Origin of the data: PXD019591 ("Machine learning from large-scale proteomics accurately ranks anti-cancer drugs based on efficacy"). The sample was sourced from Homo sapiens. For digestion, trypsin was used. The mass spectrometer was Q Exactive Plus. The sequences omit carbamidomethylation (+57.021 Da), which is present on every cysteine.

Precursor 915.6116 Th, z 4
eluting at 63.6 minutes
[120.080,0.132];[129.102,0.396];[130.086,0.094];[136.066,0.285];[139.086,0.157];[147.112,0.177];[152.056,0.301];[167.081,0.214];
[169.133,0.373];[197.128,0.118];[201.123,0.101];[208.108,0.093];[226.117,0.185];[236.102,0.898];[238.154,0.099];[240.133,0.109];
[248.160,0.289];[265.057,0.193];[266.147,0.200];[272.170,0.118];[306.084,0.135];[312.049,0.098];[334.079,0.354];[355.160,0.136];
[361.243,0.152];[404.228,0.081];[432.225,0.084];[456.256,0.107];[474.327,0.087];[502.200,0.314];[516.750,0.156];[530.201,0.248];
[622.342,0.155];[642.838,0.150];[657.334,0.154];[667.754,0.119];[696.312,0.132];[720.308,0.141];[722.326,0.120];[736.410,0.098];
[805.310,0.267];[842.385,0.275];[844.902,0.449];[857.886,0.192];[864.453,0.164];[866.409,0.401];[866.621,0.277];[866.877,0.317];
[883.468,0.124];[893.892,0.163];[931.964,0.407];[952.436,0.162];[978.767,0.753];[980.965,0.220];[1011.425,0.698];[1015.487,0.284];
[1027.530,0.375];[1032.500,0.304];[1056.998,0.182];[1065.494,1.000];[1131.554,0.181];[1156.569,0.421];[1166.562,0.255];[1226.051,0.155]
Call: S(+79.97)PS(+79.97)PVPQEEHS(+79.97)DPEMTEEEKEYQMMLLTK (prob. 98%)
Chemical formula: C145H230N35O63P3S3
Calculated mass: 3658.4245 Da
Share of listed intensity explained: 37%
Taxon: Homo sapiens
Order taken from the database: S1-P2, S3-V5, P6-D12, P13-E14, M15-E19
Fragment matches:
129.102  y1-18
130.086  y1-17
147.112  y1
167.081  b2-98
248.160  y2
265.057  b2
334.079  b3-98
355.160  int PQE
361.243  y3
474.327  y4
530.201  b5-98
642.838  y10(2+)
736.410  y6
864.453  y7
952.436  y15(2+)
1011.425  y24(3+)
1027.530  y8
1056.998  y17-17(2+)
1065.494  y17(2+)
1156.569  y9
1226.051  y20-98(2+)